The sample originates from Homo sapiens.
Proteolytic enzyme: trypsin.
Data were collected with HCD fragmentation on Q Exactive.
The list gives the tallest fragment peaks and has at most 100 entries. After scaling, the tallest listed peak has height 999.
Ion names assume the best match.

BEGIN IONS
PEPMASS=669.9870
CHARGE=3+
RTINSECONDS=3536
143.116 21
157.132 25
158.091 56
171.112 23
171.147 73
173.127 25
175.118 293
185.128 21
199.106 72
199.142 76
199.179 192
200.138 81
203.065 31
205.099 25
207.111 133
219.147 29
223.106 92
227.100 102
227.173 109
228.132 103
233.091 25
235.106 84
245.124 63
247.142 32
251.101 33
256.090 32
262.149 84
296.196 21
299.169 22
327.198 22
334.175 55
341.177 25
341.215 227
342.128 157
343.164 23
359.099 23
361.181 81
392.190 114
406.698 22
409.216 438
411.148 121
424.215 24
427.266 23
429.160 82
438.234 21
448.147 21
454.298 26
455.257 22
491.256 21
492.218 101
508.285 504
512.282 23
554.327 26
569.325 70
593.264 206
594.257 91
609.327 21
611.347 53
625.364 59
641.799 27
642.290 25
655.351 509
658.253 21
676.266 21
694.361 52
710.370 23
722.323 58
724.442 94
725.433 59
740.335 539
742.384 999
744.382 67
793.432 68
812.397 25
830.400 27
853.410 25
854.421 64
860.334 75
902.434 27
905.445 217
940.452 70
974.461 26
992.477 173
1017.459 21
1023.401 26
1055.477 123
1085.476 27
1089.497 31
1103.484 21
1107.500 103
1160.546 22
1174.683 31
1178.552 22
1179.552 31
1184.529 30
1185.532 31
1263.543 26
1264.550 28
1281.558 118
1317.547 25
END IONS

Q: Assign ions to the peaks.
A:
175.118	y1 +R
262.149	y2 +S
409.216	y3 +F
508.285	y4 +V
655.351	y5 +F
742.384	y6 +S
905.445	y7 +Y
992.477	y8 +S
1107.500	y9 +D
1281.558	y11 +CA
227.173	b2 +LL
341.215	b3 +N
454.298	b4 +L
569.325	b5 +D
830.400	b8 +GTC
158.091	y1-NH3
245.124	y2-NH3
392.190	y3-NH3
491.256	y4-NH3
974.461	y8-H2O
1089.497	y9-H2O
1263.543	y11-H2O
710.370	b7-NH3
812.397	b8-H2O
1085.476	b11-H2O
199.179	a2
200.138	LN-CO internal
203.065	DS internal
207.111	SF-CO internal
219.147	FV-CO internal
223.106	SY-CO internal
228.132	LN internal
233.091	SY-H2O internal
235.106	SF internal
247.142	FV internal
251.101	SY internal
334.175	SFV internal
1264.550	y11-H2O isotope

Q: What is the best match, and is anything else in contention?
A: LLNLDGTCADSYSFVFSR 99%

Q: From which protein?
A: Retinol-binding protein 4 (RBP4, P02753), residues 140 to 157.